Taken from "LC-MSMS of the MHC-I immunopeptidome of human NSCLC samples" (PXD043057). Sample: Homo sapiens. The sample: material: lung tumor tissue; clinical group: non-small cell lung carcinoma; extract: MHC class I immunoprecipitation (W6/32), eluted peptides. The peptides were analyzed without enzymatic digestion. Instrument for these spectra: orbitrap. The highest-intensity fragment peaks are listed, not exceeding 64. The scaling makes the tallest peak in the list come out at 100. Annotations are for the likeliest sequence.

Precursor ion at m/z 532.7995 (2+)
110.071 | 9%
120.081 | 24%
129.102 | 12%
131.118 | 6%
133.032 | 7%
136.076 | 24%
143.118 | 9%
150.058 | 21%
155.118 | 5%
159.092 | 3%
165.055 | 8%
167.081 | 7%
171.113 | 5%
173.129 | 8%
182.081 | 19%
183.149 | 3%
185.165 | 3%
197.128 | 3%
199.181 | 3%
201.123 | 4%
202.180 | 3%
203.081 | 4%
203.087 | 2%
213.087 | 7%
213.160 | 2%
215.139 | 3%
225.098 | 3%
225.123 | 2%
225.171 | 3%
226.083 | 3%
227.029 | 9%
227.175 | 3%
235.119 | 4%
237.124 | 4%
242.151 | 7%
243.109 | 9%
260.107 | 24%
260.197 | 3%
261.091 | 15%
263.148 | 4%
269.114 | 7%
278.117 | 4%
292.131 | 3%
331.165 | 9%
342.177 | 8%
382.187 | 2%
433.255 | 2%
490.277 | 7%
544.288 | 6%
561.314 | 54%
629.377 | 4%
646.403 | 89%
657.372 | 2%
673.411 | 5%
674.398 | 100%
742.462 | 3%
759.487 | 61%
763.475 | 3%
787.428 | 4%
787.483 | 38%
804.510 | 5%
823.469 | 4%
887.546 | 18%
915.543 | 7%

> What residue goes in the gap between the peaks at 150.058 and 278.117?
The observed gap, 128.059, agrees with the residue mass of glutamine (Q), 128.059.

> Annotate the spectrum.
136.076 imm. Y; 150.058 y1; 242.151 internal-GAI; 260.107 y2-H2O; 261.091 y2-NH3; 278.117 y2; 292.131 internal-YGA; 433.255 b3; 490.277 b4; 544.288 b5-NH3; 561.314 b5; 646.403 a6; 657.372 b6-NH3; 674.398 b6; 759.487 a7; 787.483 b7; 887.546 a8; 915.543 b8

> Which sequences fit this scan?
1. RLYGAILQM (95%)

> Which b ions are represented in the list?
b3, b4, b5, b6, b7 and b8.

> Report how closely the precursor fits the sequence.
Theoretical m/z = 532.7997, thus error = -0.4 ppm.

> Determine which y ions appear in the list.
y1 and y2.